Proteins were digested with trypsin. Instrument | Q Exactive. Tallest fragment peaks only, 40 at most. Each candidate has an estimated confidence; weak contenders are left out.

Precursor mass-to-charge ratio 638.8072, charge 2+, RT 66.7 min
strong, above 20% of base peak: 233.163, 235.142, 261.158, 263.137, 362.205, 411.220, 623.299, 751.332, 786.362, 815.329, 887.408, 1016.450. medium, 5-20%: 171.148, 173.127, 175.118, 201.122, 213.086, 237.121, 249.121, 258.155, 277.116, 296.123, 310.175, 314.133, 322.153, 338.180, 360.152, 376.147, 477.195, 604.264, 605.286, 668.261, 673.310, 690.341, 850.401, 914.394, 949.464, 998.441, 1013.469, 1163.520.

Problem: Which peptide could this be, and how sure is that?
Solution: LFETYPDTYK
Certainty: 99%

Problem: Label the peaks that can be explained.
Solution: y2+ 310.175; y3+ 411.220; y5+ 623.299; y6+ 786.362; y7+ 887.408; y8+ 1016.450; y9+ 1163.520; b2+ 261.158; y5-H2O+ 605.286; y8-H2O+ 998.441; a2+ 233.163; a3+ 362.205; internal PD 213.086; internal FE-CO 249.121; internal FE 277.116; internal PDT-H2O 296.123; internal PDT 314.133; internal YPD 376.147; internal TYPD 477.195

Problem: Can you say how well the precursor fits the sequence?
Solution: With a calculated m/z of 638.8084, the error comes to -1.9 ppm.

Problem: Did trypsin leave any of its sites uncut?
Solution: There are none.

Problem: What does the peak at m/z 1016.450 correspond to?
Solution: For m/z 1016.450, the assignment is y8+: the last 8 residues (ETYPDTYK), charge 1+.

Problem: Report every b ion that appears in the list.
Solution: b2.